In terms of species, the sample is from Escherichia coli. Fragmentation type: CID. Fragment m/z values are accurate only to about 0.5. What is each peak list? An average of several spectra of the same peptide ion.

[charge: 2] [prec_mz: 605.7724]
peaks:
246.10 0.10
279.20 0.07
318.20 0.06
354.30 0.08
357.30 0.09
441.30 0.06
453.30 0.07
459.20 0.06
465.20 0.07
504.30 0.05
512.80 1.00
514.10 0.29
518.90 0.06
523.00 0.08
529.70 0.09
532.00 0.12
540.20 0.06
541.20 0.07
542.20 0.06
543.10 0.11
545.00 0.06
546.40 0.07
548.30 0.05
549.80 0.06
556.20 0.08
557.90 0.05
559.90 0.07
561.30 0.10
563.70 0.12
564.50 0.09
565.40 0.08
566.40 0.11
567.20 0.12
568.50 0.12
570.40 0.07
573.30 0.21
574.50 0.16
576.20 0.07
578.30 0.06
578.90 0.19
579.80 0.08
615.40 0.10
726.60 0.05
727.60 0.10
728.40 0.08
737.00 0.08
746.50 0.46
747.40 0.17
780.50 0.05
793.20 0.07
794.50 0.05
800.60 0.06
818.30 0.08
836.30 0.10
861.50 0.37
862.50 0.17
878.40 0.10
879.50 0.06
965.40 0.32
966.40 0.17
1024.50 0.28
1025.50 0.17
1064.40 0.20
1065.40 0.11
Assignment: GEYDFSHEVK, confident, 99%
Molecular formula: C54H75N13O19; Theoretical neutral mass: 1209.5302 Da; Matched intensity: 48%; Cleavages seen: 6 of 9; Protein match: D-2-hydroxyglutarate dehydrogenase (ydiJ, P77748); Protein positions: 658-667; Species: Escherichia coli; Stretches of unproven order: G1-E2, F5-H7
Peak identities: 246.10 (y2+), 357.30 (y3-H2O+), 465.20 (b4+), 512.80 (y8++), 746.50 (y6+), 747.40 (y6+ isotope), 818.30 (b7-H2O+), 836.30 (b7+), 861.50 (y7+), 862.50 (y7+ isotope), 965.40 (b8+), 966.40 (b8+ isotope), 1024.50 (y8+), 1025.50 (y8+ isotope), 1064.40 (b9+), 1065.40 (b9+ isotope)